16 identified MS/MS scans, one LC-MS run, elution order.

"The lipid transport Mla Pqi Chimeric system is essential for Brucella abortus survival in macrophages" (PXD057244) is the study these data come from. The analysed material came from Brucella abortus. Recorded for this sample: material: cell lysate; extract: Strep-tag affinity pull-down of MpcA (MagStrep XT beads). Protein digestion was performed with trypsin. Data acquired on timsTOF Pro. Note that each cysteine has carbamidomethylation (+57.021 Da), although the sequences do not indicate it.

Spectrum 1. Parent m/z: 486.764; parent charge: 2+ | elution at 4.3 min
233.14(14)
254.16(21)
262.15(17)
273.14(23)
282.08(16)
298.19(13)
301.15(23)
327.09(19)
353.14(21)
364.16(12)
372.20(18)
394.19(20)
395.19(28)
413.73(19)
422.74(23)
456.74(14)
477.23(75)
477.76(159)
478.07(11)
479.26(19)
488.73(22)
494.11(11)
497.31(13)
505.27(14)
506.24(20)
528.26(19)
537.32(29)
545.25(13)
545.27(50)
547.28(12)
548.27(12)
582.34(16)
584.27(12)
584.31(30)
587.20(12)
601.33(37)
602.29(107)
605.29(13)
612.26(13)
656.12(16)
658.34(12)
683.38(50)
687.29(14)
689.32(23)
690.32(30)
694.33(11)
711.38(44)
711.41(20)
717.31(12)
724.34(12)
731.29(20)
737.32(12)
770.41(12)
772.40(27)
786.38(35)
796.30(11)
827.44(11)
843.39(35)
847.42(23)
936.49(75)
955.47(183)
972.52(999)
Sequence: QSRPLESR (fairly confident, 90%)
Calculated mass: 971.5148 Da | Explained intensity: 51% | Source protein: Pyridoxine/pyridoxamine 5'-phosphate oxidase (pdxH, Q57EU9)
Identified fragments:
m/z 972.52: prec
m/z 477.76: prec-H2O 2+
m/z 711.38: b(6)
m/z 601.33: y(5)
m/z 584.31: y(5)-NH3
m/z 422.74: y(7) 2+
m/z 413.73: y(7)-H2O 2+
m/z 372.20: b(3)
m/z 262.15: y(2)
m/z 582.34: b(5)
m/z 827.44: y(7)-NH3

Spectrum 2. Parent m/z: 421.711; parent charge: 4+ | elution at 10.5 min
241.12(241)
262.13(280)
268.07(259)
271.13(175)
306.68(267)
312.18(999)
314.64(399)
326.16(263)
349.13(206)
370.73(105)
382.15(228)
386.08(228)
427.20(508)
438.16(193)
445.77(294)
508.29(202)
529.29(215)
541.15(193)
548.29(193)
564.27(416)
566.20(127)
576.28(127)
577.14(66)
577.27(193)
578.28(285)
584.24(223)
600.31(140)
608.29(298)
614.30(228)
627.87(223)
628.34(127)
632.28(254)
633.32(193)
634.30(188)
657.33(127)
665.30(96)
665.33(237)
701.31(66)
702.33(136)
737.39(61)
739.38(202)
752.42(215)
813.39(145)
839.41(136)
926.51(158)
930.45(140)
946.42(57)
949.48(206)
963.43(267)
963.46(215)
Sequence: AGQVDHIYVHHDHR (fairly confident, 90%)
Calculated mass: 1682.8026 Da | Explained intensity: 23% | Source protein: Acetyltransferase, GNAT family (BruAb1_1881, Q57AZ1)
Identified fragments:
m/z 312.18: y(2)
m/z 427.20: y(3)
m/z 564.27: y(4)
m/z 608.29: b(6)
m/z 963.46: y(7)
m/z 946.42: y(7)-NH3

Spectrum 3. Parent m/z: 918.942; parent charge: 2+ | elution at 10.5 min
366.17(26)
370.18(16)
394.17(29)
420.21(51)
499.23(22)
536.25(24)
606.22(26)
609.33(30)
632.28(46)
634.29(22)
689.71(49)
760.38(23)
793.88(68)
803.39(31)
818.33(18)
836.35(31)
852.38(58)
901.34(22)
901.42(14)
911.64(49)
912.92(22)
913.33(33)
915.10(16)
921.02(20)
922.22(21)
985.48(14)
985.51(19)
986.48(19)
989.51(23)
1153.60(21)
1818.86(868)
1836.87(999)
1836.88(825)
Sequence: QPANSDAPAPQKPDADSK (fairly confident, 90%)
Calculated mass: 1835.8650 Da | Explained intensity: 7% | Source protein: Acetyl-coenzyme A carboxylase carboxyl transferase subunit beta (accD, Q57AF3)
Identified fragments:
m/z 852.38: b(9)
m/z 420.21: y(4)
m/z 632.28: y(6)
m/z 394.17: b(4)-NH3
m/z 760.38: y(7)
m/z 1153.60: y(11)
m/z 985.48: y(9)

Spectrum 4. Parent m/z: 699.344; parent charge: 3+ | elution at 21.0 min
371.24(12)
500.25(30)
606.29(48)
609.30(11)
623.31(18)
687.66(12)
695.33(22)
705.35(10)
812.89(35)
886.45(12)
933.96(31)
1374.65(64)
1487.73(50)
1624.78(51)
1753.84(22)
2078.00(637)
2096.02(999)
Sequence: QTLEHIYPDNDRNEPVR (confident, 99%)
Calculated mass: 2095.0083 Da | Explained intensity: 66% | Source protein: DNA-directed RNA polymerase subunit beta (rpoB, Q57CP8)
Identified fragments:
m/z 2096.02: prec
m/z 1374.65: y(11)
m/z 1624.78: y(13)
m/z 1487.73: y(12)
m/z 606.29: b(10) 2+
m/z 812.89: y(13) 2+
m/z 933.96: y(15) 2+
m/z 500.25: y(8) 2+
m/z 1753.84: y(14)
m/z 371.24: y(3)
m/z 609.30: b(5)
m/z 705.35: b(6)-NH3

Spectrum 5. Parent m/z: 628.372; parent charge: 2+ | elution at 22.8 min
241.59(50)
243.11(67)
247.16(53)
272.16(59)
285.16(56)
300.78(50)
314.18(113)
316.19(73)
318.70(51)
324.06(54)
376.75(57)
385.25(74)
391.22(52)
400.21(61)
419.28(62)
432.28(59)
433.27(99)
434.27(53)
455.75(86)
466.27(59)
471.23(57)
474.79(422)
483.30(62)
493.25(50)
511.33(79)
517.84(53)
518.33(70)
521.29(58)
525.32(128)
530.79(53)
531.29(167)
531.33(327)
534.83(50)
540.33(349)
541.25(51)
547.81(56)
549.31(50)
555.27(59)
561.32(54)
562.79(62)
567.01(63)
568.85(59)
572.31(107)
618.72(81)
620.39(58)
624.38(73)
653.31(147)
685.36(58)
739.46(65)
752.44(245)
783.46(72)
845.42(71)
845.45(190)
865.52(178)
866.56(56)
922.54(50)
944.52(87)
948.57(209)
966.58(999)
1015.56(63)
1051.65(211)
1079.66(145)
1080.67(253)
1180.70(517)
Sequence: GKGPKAVNITITG (fairly confident, 90%)
Calculated mass: 1254.7296 Da | Explained intensity: 50% | Source protein: Cold-shock family protein (BruAb1_1506, Q57C00)
Identified fragments:
m/z 966.58: b(10)
m/z 1180.70: b(12)
m/z 474.79: b(10)-H2O 2+
m/z 540.33: b(11) 2+
m/z 531.33: b(11)-H2O 2+
m/z 752.44: b(8)
m/z 948.57: b(10)-H2O
m/z 865.52: b(9)
m/z 1079.66: b(11)
m/z 433.27: b(9) 2+
m/z 316.19: internal-TIT
m/z 272.16: y(3)-H2O
m/z 620.39: b(7)-H2O
m/z 285.16: internal-AVN
m/z 391.22: y(4)

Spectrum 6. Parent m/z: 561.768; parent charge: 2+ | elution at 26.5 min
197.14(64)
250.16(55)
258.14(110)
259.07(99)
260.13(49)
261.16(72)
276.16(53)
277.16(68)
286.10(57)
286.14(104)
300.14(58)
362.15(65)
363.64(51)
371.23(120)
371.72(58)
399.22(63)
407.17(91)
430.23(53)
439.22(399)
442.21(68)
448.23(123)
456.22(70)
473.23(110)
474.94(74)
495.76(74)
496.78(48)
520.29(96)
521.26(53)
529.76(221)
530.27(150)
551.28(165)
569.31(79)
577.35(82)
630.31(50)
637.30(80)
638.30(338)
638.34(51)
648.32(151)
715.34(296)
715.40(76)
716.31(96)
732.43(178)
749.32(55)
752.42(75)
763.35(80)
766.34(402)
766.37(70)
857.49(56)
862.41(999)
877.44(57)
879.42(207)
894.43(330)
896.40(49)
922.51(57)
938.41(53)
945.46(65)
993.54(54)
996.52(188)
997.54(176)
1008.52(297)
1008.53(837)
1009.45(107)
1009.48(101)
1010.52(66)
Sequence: LM(ox)FYNQYK (fairly confident, 90%)
Calculated mass: 1121.5216 Da | Explained intensity: 16% | Source protein: ABC transporter, periplasmic substrate-binding protein, hypothetical (BruAb1_0010, Q57G01)
Identified fragments:
m/z 862.41: y(6)
m/z 715.34: y(5)
m/z 1009.45: y(7)

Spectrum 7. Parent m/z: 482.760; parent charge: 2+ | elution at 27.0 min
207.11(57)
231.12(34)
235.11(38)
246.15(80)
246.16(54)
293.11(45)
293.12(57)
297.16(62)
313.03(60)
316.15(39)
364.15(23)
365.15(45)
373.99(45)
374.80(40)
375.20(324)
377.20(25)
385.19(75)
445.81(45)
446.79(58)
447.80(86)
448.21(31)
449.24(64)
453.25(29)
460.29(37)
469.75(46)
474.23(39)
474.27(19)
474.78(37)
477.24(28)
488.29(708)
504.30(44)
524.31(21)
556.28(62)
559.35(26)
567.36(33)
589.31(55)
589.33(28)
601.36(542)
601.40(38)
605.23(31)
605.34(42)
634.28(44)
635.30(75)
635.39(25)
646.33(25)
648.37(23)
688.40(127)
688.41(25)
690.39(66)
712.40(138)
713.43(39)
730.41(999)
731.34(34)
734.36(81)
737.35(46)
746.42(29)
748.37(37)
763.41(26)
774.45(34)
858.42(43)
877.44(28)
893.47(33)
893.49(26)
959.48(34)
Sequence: AYEILEAR (confident, 99%)
Calculated mass: 963.5025 Da | Explained intensity: 57% | Source protein: Ribosome maturation factor RimM (rimM, Q57AY3)
Identified fragments:
m/z 730.41: y(6)
m/z 488.29: y(4)
m/z 601.36: y(5)
m/z 375.20: y(3)
m/z 712.40: y(6)-H2O
m/z 246.15: y(2)
m/z 449.24: a(4)
m/z 207.11: a(2)
m/z 235.11: b(2)
m/z 893.47: y(7)
m/z 477.24: b(4)
m/z 364.15: b(3)

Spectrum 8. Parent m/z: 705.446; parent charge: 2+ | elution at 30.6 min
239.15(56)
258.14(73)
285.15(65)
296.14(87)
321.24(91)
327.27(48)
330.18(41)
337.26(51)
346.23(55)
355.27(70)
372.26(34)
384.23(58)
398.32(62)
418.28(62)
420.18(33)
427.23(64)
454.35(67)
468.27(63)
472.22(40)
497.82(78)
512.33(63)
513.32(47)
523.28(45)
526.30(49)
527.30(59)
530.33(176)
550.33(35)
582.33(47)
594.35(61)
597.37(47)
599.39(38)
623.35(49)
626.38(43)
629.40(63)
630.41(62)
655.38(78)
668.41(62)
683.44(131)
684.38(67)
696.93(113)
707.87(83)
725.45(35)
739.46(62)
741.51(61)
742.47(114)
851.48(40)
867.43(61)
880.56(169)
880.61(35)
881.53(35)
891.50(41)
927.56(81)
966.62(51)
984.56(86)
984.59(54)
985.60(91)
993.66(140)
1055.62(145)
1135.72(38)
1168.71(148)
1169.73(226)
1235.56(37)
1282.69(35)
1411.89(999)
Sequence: KIIAGNALVIAAQK (confident, 99%)
Calculated mass: 1408.8766 Da | Explained intensity: 30% | Source protein: ModeA, molybdenum ABC transporter, periplasmic molybdenum-binding protein (modA, Q579Z5)
Identified fragments:
m/z 530.33: y(5)
m/z 880.56: b(9)
m/z 1168.71: y(12)
m/z 1055.62: y(11)
m/z 993.66: b(10)
m/z 742.47: y(7)
m/z 696.93: prec-NH3 2+
m/z 927.56: y(9)
m/z 258.14: y(2)-NH3
m/z 355.27: b(3)
m/z 629.40: y(6)
m/z 668.41: b(7)
m/z 984.59: y(10)
m/z 337.26: b(3)-H2O
m/z 327.27: a(3)
m/z 597.37: b(6)
m/z 1135.72: b(12)
m/z 725.45: y(7)-NH3

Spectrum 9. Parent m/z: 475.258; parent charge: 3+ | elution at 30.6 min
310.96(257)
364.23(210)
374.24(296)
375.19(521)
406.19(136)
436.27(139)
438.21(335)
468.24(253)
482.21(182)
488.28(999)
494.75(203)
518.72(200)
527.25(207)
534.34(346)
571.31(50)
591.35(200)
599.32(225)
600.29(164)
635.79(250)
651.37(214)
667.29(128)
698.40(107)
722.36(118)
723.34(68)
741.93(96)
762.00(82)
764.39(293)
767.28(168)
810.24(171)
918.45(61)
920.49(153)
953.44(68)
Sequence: IHLAVDDATLAER (fairly confident, 90%)
Calculated mass: 1422.7467 Da | Explained intensity: 36% | Source protein: Dihydroxy-acid dehydratase (ilvD, Q57FS2)
Identified fragments:
m/z 488.28: y(4)
m/z 375.19: y(3)
m/z 534.34: b(5)
m/z 764.39: b(7)
m/z 364.23: b(3)
m/z 918.45: b(9)-H2O
m/z 571.31: y(5)-H2O

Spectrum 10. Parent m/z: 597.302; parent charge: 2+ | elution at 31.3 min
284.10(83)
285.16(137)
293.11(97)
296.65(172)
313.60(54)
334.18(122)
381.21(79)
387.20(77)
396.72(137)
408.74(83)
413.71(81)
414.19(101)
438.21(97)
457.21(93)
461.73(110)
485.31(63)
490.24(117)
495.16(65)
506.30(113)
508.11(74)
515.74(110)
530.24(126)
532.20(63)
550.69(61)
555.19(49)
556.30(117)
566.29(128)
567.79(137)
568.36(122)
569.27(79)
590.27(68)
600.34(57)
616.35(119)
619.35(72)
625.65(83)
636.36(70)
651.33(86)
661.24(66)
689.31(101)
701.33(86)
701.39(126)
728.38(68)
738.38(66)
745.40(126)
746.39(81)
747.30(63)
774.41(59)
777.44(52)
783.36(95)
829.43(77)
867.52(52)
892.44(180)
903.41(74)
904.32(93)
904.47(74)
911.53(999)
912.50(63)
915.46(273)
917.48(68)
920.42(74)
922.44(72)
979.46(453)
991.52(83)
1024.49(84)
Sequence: TISM(ox)EMGAPIK (fairly confident, 90%)
Calculated mass: 1192.5832 Da | Explained intensity: 21% | Source protein: aldehyde dehydrogenase (NAD(+)) (BruAb2_0555, Q578G2)
Identified fragments:
m/z 979.46: y(9)
m/z 915.46: y(9)-CH4SO
m/z 892.44: y(8)
m/z 745.40: y(7)
m/z 616.35: y(6)
m/z 490.24: y(9) 2+
m/z 438.21: y(8)-NH3 2+
m/z 728.38: y(7)-NH3
m/z 485.31: y(5)

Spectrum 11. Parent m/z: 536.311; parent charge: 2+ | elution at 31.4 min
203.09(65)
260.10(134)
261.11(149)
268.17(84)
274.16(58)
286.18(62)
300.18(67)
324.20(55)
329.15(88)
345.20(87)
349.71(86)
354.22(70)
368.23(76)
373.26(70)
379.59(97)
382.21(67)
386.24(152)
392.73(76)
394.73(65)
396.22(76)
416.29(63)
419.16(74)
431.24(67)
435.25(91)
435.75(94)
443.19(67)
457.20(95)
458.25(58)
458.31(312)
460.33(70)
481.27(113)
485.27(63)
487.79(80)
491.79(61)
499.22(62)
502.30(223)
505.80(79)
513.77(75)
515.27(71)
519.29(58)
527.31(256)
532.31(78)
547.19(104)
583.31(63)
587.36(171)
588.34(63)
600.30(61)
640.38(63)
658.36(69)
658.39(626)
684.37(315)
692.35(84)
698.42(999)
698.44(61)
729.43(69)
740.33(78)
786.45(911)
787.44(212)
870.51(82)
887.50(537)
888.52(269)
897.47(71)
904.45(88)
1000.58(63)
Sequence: ALTGAAEGILR (confident, 99%)
Calculated mass: 1070.6084 Da | Explained intensity: 39% | Source protein: Type-4 uracil-DNA glycosylase (BruAb1_0639, Q57EC0)
Identified fragments:
m/z 786.45: y(8)
m/z 658.39: y(6)
m/z 887.50: y(9)
m/z 458.31: y(4)
m/z 527.31: prec-H2O 2+
m/z 587.36: y(5)
m/z 435.25: y(9)-H2O 2+
m/z 329.15: internal-GAAE
m/z 268.17: b(3)-H2O
m/z 396.22: b(5)-H2O
m/z 729.43: y(7)
m/z 485.27: b(6)
m/z 640.38: y(6)-H2O
m/z 1000.58: y(10)
m/z 286.18: b(3)
m/z 491.79: y(10)-H2O 2+

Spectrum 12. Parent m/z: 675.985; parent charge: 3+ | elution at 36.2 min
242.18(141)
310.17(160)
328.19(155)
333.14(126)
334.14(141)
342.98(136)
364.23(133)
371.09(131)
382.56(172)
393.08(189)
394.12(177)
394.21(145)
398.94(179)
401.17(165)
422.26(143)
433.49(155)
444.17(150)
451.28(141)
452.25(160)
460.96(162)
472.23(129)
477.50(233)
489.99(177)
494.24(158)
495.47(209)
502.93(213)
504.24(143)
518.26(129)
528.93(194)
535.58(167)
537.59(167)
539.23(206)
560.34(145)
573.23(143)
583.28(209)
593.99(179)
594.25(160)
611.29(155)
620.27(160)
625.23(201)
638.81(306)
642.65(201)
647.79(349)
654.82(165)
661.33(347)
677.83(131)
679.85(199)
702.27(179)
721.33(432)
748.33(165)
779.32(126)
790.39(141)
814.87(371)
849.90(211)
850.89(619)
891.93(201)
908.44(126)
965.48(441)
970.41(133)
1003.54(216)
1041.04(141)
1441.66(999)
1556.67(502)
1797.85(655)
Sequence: EVVAADFEEAGDEDVFRK (fairly confident, 90%)
Calculated mass: 2024.9327 Da | Explained intensity: 32% | Source protein: DUF1476 domain-containing protein (BruAb1_0856, Q57DR2)
Identified fragments:
m/z 1441.66: y(12)
m/z 1797.85: y(16)
m/z 1556.67: y(13)
m/z 965.48: y(8)
m/z 721.33: y(12) 2+
m/z 647.79: y(11) 2+
m/z 849.90: y(15) 2+
m/z 583.28: y(10) 2+
m/z 310.17: b(3)-H2O
m/z 452.25: b(5)-H2O
m/z 328.19: b(3)
m/z 908.44: y(7)

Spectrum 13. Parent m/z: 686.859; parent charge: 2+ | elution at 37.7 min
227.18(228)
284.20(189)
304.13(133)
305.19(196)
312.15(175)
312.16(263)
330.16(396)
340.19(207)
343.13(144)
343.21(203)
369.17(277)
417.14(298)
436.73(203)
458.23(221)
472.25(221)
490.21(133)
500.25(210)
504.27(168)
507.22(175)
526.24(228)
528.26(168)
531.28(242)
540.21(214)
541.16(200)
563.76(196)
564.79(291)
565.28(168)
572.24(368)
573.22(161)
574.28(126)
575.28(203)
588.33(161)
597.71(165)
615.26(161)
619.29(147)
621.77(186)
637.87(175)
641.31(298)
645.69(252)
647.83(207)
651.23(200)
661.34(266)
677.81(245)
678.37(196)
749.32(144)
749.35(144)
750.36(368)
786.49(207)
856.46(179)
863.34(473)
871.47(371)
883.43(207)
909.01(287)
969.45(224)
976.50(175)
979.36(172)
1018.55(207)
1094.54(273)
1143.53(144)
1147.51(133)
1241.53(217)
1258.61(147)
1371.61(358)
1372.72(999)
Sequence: LLLGLDEM(ox)EAPR (fairly confident, 90%)
Calculated mass: 1371.7068 Da | Explained intensity: 15% | Source protein: RrF2 family protein (BruAb2_0662, Q577W2)
Identified fragments:
m/z 1372.72: prec
m/z 863.34: y(7)
m/z 227.18: b(2)
m/z 472.25: y(4)
m/z 343.21: y(3)
m/z 619.29: y(5)

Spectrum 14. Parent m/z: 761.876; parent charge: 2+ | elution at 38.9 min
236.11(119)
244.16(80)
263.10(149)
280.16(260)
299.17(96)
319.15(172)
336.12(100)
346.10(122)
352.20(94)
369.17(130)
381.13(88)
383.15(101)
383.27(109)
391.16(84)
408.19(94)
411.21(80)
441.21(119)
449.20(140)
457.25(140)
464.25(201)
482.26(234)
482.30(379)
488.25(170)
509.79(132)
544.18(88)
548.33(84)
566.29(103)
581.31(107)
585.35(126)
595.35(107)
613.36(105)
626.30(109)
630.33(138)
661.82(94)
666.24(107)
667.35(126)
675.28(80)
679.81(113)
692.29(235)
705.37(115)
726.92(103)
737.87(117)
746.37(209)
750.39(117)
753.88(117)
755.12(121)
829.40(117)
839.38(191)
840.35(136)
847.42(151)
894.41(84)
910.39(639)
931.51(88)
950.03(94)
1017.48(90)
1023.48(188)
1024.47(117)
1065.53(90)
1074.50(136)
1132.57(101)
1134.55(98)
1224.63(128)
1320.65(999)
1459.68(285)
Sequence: TTPSIIAFTDGDER (fairly confident, 90%)
Calculated mass: 1521.7311 Da | Explained intensity: 26% | Source protein: Chaperone protein DnaK (dnaK, Q57AD7)
Identified fragments:
m/z 1320.65: y(12)
m/z 910.39: y(8)
m/z 692.29: y(6)
m/z 482.26: b(5)-H2O
m/z 1023.48: y(9)
m/z 369.17: b(4)-H2O
m/z 613.36: b(6)

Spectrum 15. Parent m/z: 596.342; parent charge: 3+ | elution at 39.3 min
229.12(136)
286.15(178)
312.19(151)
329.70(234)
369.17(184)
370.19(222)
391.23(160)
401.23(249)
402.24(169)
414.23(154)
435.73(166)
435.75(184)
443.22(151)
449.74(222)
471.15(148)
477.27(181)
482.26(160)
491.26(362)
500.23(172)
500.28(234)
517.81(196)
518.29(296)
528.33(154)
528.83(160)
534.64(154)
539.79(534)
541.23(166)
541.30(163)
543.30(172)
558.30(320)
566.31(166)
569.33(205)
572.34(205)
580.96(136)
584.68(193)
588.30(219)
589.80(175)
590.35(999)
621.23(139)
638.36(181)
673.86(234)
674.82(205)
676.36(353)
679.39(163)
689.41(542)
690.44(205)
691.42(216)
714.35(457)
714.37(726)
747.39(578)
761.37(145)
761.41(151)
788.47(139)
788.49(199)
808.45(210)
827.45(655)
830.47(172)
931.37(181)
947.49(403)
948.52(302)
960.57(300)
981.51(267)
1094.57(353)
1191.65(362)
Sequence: TIRPMDIATVVESVKK (fairly confident, 90%)
Calculated mass: 1786.0023 Da | Explained intensity: 31% | Source protein: Pyruvate dehydrogenase E1 component subunit beta (pdhB, Q57D11)
Identified fragments:
m/z 590.35: y(5)
m/z 714.37: b(6)
m/z 827.45: b(7)
m/z 689.41: y(6)
m/z 491.26: b(9)-H2O 2+
m/z 960.57: y(9)
m/z 981.51: b(9)-H2O
m/z 449.74: b(8) 2+
m/z 572.34: y(5)-H2O
m/z 788.49: y(7)
m/z 500.23: internal-RPMD
m/z 528.83: y(10)-H2O 2+ isotope
m/z 414.23: b(7) 2+
m/z 528.33: y(10)-H2O 2+

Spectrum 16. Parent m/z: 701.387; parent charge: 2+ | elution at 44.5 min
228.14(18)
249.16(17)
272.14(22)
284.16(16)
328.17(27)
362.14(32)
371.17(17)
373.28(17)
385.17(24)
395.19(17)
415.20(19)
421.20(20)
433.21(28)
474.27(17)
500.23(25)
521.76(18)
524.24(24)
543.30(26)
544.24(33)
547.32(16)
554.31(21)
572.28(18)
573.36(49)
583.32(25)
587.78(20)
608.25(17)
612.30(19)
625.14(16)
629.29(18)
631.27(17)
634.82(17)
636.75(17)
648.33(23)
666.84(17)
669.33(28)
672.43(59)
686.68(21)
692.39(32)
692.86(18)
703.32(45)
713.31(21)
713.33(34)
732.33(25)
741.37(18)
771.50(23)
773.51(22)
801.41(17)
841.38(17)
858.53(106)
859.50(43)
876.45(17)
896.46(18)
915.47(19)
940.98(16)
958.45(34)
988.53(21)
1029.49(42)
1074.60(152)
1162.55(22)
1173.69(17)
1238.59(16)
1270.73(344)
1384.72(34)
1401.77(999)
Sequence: MPVSESVVEAILK (confident, 99%)
Calculated mass: 1400.7585 Da | Explained intensity: 67% | Source protein: MoxR, moxR protein (moxR, Q57BW2)
Identified fragments:
m/z 1401.77: prec
m/z 1270.73: y(12)
m/z 1074.60: y(10)
m/z 858.53: y(8)
m/z 672.43: y(6)
m/z 573.36: y(5)
m/z 1029.49: b(10)
m/z 958.45: b(9)
m/z 544.24: b(5)
m/z 692.39: prec-H2O 2+
m/z 328.17: b(3)
m/z 771.50: y(7)
m/z 415.20: b(4)
m/z 692.86: prec-NH3 2+
m/z 373.28: y(3)
m/z 1173.69: y(11)
m/z 631.27: b(6)
m/z 284.16: internal-PVS